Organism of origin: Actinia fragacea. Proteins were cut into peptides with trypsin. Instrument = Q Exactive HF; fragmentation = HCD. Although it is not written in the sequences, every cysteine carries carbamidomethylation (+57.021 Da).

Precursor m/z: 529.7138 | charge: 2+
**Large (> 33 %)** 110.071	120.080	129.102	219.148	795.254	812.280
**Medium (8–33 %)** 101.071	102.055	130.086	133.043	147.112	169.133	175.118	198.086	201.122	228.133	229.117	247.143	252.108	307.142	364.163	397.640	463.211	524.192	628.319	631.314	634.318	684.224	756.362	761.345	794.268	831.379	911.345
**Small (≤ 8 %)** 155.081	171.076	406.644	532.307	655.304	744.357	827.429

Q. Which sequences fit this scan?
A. FVQCCGCK
Confidence: high

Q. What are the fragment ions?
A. 147.11 [y1], 307.14 [y2], 364.16 [y3], 524.19 [y4], 684.22 [y5], 812.28 [y6], 406.64 [y6++], 911.35 [y7], 247.14 [b2], 129.10 [y1-H2O], 130.09 [y1-NH3], 795.25 [y6-NH3], 219.15 [a2], 228.13 [internal-VQ], 101.07 [Imm-Q], 120.08 [Imm-F], 133.04 [Imm-C(cam)]